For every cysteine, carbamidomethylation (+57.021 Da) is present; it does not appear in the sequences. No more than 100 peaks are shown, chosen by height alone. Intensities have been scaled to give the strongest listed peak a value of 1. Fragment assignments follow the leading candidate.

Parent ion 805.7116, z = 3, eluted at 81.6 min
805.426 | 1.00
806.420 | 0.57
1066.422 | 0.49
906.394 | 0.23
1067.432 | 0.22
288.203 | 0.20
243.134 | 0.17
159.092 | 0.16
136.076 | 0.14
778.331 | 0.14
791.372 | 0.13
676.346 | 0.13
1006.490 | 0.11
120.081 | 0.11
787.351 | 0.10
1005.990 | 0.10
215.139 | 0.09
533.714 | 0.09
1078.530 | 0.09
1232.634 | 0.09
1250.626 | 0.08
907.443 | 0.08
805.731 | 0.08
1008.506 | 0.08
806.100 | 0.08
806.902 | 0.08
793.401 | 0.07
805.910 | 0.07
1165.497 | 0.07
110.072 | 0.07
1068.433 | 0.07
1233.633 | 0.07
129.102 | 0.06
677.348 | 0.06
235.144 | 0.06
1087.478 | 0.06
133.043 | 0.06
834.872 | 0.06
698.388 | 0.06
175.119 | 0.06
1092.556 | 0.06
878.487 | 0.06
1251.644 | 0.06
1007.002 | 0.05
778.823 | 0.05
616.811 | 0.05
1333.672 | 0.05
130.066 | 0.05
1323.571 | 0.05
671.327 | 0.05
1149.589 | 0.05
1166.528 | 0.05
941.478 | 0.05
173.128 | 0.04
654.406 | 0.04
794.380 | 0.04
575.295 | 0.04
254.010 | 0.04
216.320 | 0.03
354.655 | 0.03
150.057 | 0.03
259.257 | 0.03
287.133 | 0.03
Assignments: 175.119 -> y1+; 288.203 -> y2+; 676.346 -> y5+; 791.372 -> y6+; 906.394 -> y7+; 1066.422 -> y8+; 533.714 -> y8++; 1165.497 -> y9+; 1323.571 -> y11+; 243.134 -> b2+; 793.401 -> b7+; 1092.556 -> b9+; 1149.589 -> b10+; 575.295 -> b10++; 1250.626 -> b11+; 1232.634 -> b11-H2O+; 616.811 -> b11-H2O++; 215.139 -> a2+; 110.072 -> imm. H; 133.043 -> imm. C(cam); 159.092 -> imm. W; 677.348 -> y5+ isotope; 1067.432 -> y8+ isotope; 1068.433 -> y8+ 2nd isotope; 1233.633 -> b11-H2O+ isotope
Match: LEVWHAGLWGTVCDDSWDIR
Assignment confidence: confident
PTMs: only the fixed ones | Molecular formula: C109H155N29O32S | Calculated monoisotopic mass: 2414.1114 Da | Precursor error: +0.7 ppm | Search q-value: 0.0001 | Source protein: Soluble scavenger receptor cysteine-rich domain-containing protein SSC5D (Ssc5d, Q8BV57) | Residues: 771-790 | Taxon: Mus musculus | Neutral mass: 2414.113 Da

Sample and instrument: Taxonomy: Mus musculus. Conditions of this sample: material: primary myoblasts; genotype: floxed control (Tnf flox); time: 2 days differentiation; extract: nuclear protein fraction. The proteins had been digested by trypsin. Run on Orbitrap Exploris 480, fragmented with HCD.